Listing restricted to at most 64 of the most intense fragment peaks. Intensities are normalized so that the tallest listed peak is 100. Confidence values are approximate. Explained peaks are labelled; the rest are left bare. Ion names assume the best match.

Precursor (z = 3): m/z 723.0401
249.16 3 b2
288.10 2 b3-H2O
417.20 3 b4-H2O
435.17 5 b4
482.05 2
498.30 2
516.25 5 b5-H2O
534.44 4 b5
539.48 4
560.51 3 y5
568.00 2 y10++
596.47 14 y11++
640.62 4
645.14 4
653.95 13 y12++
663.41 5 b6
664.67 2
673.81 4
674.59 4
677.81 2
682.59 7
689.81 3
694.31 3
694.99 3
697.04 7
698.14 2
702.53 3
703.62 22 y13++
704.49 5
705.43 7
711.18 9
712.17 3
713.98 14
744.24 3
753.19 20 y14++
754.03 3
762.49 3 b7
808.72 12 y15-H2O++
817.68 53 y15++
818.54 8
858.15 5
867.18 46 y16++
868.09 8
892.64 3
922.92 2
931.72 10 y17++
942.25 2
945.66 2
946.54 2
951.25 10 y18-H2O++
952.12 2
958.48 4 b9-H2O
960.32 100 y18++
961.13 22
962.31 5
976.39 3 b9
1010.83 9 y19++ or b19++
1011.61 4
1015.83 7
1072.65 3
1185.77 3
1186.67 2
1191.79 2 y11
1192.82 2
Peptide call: FTGEVEVVDGGFRVN(+0.98)GKEVK, more likely than not
Measured neutral mass: 2166.098 Da

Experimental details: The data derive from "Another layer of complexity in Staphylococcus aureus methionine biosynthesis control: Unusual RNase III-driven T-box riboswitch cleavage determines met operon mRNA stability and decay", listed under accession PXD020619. This one is from Staphylococcus aureus subsp. aureus str. Newman. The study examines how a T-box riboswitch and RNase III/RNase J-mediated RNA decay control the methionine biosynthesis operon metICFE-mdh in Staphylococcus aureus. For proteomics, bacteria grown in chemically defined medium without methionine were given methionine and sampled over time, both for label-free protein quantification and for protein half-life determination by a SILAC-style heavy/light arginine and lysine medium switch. Sample conditions: strain: Newman; material: cells; medium: chemically defined medium without methionine; treatment: methionine addition after methionine deprivation; dose: 10 mM methionine; time: 60 min after methionine addition; method: Orbitrap Elite, label-free. Digestion protease: trypsin. How were the ions fragmented? By CID. Fragments were measured at unit resolution, so match them within 0.5 m/z.